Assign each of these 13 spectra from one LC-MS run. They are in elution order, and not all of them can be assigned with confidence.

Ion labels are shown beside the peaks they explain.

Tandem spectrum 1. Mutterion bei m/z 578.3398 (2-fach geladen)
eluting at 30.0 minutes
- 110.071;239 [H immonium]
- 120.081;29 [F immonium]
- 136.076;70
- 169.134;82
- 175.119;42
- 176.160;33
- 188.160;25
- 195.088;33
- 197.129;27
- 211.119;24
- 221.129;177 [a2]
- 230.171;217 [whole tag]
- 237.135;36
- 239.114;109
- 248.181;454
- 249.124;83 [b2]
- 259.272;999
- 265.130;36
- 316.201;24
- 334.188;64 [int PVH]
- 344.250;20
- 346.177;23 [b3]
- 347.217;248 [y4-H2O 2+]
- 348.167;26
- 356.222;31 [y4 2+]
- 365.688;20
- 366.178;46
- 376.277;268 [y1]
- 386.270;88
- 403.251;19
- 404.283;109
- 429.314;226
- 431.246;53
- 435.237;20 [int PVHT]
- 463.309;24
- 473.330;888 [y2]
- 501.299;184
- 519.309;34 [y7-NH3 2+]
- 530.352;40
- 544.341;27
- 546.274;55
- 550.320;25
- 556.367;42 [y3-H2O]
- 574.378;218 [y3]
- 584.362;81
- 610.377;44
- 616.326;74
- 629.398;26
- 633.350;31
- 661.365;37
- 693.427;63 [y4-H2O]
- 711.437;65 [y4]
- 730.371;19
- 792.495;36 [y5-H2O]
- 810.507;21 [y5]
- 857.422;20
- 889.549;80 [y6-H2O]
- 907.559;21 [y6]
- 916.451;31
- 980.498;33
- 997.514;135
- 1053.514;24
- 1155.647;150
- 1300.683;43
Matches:
  TFPVHTPK[TMT6plex] (near certain, 99%)
PTMs: a TMT 6/10/11-plex tag on K8; Intensity explained: 44%; Bonds covered: 6 of 7; Order taken from the database: T1-F2

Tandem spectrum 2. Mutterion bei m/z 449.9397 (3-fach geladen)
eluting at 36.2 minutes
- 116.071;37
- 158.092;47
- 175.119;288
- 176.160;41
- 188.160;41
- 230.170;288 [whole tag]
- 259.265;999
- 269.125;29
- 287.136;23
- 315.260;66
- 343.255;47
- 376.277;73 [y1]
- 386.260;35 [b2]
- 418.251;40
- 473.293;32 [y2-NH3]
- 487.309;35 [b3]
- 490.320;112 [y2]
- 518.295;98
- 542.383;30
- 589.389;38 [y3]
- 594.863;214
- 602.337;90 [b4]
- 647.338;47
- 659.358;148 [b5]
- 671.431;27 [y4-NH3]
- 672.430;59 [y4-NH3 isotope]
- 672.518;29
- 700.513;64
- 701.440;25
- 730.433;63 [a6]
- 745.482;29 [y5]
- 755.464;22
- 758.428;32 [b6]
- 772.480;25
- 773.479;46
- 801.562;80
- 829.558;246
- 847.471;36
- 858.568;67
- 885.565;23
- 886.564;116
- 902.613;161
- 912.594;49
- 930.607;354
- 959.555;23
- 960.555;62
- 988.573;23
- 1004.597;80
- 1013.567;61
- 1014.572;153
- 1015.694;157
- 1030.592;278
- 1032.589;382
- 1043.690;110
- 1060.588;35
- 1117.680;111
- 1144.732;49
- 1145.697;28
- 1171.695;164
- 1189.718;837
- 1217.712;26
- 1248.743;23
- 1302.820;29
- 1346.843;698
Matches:
  [TMT6plex]-VGTDGVVNK[TMT6plex] selected as M+1 (very likely, 90%)
PTMs: a TMT 6/10/11-plex tag on the N-terminus and a TMT 6/10/11-plex tag on K9; Intensity explained: 14%; Bonds covered: 7 of 8; Order taken from the database: V1-G2

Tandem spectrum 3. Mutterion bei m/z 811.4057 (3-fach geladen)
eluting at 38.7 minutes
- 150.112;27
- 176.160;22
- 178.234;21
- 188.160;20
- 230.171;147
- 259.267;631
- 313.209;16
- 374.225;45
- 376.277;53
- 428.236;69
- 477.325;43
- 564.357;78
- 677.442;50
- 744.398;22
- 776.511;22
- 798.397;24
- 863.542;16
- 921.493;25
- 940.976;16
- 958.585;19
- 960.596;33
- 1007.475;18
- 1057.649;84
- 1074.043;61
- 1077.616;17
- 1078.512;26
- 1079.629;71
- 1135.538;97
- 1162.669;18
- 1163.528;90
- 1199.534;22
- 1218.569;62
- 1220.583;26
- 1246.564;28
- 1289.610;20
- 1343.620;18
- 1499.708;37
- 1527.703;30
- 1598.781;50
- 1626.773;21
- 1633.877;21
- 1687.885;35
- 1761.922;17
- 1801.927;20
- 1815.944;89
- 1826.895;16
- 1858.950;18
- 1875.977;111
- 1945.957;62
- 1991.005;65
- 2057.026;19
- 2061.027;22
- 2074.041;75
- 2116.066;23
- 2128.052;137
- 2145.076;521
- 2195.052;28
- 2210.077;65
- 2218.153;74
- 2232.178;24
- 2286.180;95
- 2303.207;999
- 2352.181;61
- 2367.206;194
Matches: not identified

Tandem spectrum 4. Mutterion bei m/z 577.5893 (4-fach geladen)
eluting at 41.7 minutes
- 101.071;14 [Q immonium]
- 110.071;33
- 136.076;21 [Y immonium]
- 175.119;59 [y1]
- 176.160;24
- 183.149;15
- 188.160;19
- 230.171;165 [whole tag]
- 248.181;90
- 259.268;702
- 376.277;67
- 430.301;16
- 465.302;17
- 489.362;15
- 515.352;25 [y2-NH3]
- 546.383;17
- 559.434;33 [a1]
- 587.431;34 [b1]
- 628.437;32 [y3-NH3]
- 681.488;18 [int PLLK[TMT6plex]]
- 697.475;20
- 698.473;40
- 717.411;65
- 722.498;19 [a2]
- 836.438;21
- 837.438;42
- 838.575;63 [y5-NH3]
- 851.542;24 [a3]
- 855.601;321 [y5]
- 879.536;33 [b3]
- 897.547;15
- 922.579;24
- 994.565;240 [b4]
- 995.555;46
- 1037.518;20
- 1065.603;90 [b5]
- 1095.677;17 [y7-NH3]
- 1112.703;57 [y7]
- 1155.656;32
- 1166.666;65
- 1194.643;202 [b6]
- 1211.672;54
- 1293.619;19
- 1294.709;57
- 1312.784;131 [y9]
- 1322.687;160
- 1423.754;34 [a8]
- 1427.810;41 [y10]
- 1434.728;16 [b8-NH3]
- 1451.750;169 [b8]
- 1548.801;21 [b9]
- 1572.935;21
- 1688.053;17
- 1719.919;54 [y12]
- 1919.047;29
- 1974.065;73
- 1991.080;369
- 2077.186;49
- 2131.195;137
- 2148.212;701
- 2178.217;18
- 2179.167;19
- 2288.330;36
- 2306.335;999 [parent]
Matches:
  [TMT6plex]-K[TMT6plex]YEDAEQEPLLK[TMT6plex]R selected as M+1 (near certain, 99%)
PTMs: a TMT 6/10/11-plex tag on the N-terminus, a TMT 6/10/11-plex tag on K1 and a TMT 6/10/11-plex tag on K12; Intensity explained: 48%; Bonds covered: 8 of 12; Order taken from the database: Y2-E3, Q7-E8, L10-K12

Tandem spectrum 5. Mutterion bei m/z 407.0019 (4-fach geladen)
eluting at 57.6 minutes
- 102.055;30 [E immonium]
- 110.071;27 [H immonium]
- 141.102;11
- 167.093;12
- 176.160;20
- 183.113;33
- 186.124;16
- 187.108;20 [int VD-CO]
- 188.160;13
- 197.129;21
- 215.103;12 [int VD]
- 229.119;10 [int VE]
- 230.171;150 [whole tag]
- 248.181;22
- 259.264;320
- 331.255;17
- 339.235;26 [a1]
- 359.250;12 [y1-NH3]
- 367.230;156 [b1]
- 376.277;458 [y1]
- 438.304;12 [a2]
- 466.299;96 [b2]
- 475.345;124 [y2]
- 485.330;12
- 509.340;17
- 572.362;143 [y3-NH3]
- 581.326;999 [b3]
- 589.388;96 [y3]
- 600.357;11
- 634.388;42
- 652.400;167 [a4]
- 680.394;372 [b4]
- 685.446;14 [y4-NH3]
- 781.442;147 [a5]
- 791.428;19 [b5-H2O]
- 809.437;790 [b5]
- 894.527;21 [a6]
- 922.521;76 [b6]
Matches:
  [TMT6plex]-HVDVEIINVK[TMT6plex] selected as M+1 (toss-up, 50%)
  [TMT6plex]-HVDVEILNVK[TMT6plex] selected as M+1 (toss-up, 50%)

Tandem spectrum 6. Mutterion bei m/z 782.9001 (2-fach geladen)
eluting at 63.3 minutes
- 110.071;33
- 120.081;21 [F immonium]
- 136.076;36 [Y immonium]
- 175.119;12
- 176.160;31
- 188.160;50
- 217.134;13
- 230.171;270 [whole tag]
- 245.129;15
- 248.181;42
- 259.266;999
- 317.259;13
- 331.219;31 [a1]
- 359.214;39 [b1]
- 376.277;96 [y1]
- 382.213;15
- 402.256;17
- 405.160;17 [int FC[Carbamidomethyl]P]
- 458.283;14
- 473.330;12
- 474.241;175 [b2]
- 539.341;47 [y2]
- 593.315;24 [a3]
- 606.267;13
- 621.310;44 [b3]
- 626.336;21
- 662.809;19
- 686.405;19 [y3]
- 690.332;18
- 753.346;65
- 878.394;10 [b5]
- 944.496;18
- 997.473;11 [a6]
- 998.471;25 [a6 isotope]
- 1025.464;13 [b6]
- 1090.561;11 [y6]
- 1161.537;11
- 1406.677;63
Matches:
  [TMT6plex]-EDFC[Carbamidomethyl]PFYK[TMT6plex] selected as M+1 (near certain, 99%)
PTMs: a TMT 6/10/11-plex tag on the N-terminus, carbamidomethylation on C4 and a TMT 6/10/11-plex tag on K8; Intensity explained: 37%; Bonds covered: 6 of 7; Order taken from the database: C4-P5

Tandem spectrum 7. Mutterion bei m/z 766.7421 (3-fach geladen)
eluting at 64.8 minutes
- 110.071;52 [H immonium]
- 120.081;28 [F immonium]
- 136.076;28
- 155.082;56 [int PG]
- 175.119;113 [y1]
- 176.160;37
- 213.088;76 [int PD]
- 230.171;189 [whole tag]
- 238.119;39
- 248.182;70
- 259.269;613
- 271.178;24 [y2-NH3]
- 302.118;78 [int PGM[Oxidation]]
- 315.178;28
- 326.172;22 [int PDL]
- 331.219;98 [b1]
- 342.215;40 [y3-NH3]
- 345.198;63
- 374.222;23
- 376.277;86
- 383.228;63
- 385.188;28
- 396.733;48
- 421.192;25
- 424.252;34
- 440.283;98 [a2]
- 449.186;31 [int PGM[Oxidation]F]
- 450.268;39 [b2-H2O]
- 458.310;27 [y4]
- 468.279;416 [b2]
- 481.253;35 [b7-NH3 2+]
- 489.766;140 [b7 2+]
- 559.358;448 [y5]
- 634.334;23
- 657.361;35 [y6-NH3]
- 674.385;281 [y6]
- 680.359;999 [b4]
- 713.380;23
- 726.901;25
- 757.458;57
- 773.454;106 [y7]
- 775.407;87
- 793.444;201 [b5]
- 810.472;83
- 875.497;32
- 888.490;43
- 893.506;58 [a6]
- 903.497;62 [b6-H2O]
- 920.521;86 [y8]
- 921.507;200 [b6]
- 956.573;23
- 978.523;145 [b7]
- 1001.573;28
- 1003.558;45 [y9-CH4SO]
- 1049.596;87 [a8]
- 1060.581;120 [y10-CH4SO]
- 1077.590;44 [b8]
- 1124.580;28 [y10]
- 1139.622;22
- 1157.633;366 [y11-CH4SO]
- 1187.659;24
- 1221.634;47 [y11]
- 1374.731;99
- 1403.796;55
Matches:
  [TMT6plex]-THPDLQGVPGM[Oxidation]FVN[Deamidated]TVALR (near certain, 99%)
PTMs: a TMT 6/10/11-plex tag on the N-terminus, oxidation on M11 and deamidation on N14; Intensity explained: 73%; Bonds covered: 14 of 18; Order taken from the database: P3-D4, G10-M11, V16-L18

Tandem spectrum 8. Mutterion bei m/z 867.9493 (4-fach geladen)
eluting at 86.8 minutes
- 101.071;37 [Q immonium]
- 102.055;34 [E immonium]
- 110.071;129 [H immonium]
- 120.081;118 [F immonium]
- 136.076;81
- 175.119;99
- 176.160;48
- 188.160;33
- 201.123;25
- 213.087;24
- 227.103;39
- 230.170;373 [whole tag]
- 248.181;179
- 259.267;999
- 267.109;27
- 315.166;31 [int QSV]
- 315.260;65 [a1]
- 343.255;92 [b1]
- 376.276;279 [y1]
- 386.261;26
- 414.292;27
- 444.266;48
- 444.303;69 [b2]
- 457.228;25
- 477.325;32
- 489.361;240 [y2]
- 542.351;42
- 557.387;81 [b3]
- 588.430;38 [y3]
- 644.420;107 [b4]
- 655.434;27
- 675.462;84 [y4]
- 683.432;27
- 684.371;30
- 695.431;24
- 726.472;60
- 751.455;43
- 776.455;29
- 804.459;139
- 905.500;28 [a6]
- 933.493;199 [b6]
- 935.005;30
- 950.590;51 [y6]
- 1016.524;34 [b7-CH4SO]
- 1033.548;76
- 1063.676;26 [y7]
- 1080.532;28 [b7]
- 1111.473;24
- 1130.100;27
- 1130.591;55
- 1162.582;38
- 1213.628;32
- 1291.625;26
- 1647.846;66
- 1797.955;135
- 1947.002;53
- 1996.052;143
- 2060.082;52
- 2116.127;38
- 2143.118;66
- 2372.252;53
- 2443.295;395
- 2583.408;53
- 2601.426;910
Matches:
  [TMT6plex]-LTLSC[Carbamidomethyl]EM[Oxidation]TIN[Deamidated]SQGQVTEHEIFQSVIK[TMT6plex] selected as M+1 (toss-up, 50%)
  [TMT6plex]-LTLSC[Carbamidomethyl]EM[Oxidation]TINSQ[Deamidated]GQVTEHEIFQSVIK[TMT6plex] selected as M+1 (long shot, 20%)
  [TMT6plex]-LTLSC[Carbamidomethyl]EM[Oxidation]TIN[Deamidated]SQ[Deamidated]GQVTEHEIFQSVIK[TMT6plex] (long shot, 10%)
  [TMT6plex]-LTLSC[Carbamidomethyl]EM[Oxidation]TIN[Deamidated]SQGQ[Deamidated]VTEHEIFQSVIK[TMT6plex] (long shot, 5%)

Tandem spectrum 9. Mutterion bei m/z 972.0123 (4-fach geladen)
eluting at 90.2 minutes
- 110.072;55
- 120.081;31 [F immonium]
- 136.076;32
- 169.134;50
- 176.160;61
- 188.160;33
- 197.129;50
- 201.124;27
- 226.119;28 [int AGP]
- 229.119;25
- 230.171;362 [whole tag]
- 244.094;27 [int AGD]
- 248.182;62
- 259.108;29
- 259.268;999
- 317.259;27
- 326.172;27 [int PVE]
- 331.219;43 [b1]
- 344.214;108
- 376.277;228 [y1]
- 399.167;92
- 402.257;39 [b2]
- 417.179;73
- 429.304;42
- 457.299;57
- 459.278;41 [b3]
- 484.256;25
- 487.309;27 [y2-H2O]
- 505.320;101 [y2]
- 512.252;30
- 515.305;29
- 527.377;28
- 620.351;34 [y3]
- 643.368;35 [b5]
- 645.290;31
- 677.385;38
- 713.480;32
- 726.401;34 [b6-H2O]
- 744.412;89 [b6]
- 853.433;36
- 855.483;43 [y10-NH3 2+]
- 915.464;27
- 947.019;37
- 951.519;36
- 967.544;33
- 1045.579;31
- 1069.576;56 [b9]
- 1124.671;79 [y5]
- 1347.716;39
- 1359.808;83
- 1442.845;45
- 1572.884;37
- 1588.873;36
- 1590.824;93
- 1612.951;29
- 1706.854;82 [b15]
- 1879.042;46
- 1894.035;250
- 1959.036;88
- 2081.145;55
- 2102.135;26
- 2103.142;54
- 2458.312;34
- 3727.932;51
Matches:
  [TMT6plex]-TAGPSTPVEITGLNDVPQAGDQFLVFK[TMT6plex]DEK[TMT6plex] and an aluminium ion in place of three protons (+23.958 Da), position not fixed by the fragments (toss-up, 40%)

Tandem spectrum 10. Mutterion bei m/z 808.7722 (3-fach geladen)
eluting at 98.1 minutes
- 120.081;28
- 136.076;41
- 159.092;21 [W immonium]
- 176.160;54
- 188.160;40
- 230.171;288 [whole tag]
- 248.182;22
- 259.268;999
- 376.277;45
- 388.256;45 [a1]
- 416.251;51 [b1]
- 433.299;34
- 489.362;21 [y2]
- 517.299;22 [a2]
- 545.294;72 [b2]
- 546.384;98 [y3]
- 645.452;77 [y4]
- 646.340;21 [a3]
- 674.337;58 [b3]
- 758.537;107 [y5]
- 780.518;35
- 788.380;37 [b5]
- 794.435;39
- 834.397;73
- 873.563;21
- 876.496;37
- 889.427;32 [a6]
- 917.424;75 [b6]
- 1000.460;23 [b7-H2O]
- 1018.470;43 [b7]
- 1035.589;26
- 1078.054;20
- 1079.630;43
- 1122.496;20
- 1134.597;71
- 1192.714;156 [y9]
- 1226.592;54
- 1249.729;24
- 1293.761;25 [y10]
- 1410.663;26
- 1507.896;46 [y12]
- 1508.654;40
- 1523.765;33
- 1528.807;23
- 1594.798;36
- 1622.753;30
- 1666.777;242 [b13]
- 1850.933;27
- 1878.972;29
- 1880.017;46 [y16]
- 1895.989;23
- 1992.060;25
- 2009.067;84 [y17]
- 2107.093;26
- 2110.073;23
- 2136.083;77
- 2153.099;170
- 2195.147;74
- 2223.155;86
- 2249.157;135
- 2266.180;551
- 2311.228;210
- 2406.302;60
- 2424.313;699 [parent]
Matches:
  [TMT6plex]-WEEGGETLTPSLDLVGK[TMT6plex]I with a sodium ion in place of a proton (+21.982 Da) (unlocalised) (very likely, 90%)

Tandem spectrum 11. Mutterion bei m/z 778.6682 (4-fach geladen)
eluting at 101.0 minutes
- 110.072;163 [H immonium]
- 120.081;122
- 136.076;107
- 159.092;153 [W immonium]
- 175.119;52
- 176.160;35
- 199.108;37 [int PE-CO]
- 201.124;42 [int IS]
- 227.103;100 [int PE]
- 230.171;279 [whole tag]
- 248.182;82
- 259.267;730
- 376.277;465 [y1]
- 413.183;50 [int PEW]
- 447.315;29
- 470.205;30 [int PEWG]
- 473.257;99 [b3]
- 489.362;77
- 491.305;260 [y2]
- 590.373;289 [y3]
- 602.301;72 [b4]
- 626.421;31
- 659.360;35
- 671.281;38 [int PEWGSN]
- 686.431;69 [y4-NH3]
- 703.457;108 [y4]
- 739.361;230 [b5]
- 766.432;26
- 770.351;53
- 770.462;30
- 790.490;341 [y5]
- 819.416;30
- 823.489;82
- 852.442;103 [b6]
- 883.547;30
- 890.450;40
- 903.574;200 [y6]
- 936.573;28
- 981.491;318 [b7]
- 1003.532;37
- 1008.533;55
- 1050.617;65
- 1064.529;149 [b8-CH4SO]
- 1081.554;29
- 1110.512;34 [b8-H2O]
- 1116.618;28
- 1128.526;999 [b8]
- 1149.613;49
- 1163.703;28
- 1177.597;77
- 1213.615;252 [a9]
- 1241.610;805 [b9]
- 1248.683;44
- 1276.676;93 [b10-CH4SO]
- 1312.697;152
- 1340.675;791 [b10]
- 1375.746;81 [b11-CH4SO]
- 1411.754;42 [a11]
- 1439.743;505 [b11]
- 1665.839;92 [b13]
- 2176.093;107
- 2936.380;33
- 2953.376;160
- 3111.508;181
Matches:
  [TMT6plex]-AGN[Deamidated]EHLEM[Oxidation]IVVPEWGSNVISLVDK[TMT6plex] (very likely, 95%)
PTMs: a TMT 6/10/11-plex tag on the N-terminus, deamidation on N3, oxidation on M8 and a TMT 6/10/11-plex tag on K24; Intensity explained: 73%; Bonds covered: 16 of 23; Order taken from the database: A1-N3, P12-E13, W14-V18

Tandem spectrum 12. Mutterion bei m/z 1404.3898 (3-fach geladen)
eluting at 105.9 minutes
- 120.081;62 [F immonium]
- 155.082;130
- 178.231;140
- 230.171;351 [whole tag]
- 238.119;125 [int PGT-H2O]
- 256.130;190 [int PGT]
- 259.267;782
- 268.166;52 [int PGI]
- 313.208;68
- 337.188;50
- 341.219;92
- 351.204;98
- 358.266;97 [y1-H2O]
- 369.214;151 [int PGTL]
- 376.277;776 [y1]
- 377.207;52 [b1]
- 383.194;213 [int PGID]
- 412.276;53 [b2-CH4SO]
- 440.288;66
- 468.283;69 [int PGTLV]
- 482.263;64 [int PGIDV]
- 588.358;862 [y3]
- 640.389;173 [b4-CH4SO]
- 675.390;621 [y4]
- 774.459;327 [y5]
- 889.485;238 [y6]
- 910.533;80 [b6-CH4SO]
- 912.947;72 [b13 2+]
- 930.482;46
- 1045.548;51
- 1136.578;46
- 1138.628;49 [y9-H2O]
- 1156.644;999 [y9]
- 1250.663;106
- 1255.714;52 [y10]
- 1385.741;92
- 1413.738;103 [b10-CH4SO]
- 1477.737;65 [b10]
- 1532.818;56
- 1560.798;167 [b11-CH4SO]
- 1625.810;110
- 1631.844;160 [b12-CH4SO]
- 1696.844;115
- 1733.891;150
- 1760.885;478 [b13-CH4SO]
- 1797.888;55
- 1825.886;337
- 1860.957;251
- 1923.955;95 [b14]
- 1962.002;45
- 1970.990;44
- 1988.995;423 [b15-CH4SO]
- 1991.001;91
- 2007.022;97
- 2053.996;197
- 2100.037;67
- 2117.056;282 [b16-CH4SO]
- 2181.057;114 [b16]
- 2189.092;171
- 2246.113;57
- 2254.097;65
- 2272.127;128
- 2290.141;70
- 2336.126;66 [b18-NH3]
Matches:
  [TMT6plex]-M[Oxidation]VLDRNPENYFAEVEQATFSPGTLVPGIDVSPDK[TMT6plex] selected as M+1 (very likely, 90%)
PTMs: a TMT 6/10/11-plex tag on the N-terminus, oxidation on M1 and a TMT 6/10/11-plex tag on K34; Intensity explained: 66%; Bonds covered: 12 of 33; Order taken from the database: V2-Y10, F11-E13, E15-Q16, A17-L24, P26-I28, P32-D33

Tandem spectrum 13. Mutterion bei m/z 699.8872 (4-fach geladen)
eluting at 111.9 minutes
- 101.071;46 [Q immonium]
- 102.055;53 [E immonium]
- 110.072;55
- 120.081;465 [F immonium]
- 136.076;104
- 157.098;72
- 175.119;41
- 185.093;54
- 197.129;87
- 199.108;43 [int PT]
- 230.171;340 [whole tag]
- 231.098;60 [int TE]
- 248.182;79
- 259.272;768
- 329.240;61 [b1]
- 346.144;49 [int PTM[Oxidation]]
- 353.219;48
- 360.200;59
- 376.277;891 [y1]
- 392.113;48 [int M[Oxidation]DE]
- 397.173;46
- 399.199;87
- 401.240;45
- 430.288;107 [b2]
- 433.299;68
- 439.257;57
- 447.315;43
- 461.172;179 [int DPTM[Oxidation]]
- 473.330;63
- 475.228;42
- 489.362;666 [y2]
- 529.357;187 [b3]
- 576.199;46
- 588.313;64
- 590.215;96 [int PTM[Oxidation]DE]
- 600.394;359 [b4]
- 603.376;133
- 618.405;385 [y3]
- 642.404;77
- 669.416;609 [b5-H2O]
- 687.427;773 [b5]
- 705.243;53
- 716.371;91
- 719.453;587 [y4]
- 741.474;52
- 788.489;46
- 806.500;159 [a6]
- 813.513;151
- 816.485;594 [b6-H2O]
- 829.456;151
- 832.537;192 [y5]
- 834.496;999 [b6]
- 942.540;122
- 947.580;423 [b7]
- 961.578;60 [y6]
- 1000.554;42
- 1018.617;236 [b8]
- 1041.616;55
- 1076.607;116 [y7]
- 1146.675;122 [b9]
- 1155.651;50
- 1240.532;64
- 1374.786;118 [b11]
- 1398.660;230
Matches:
  [TMT6plex]-VTVASFIAQLDPTM[Oxidation]DELTEIK[TMT6plex] selected as M+1 (near certain, 99%)
PTMs: a TMT 6/10/11-plex tag on the N-terminus, oxidation on M14 and a TMT 6/10/11-plex tag on K21; Intensity explained: 74%; Bonds covered: 17 of 20; Order taken from the database: L10-D11, P12-M14

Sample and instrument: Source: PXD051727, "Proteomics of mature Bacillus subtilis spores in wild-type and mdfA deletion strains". Species sampled: Bacillus subtilis PY79. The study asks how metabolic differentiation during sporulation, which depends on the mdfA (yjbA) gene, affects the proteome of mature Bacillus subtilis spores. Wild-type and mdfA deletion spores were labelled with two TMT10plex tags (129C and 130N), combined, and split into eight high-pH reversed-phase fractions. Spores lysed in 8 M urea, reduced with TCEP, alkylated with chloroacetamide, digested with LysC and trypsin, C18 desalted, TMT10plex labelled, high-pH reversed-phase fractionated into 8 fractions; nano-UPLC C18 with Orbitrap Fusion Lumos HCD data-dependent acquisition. Recorded for this sample: strain: PY79; material: mature spores; extract: high pH reversed-phase peptide fraction; fraction: 4. The proteins had been digested by trypsin.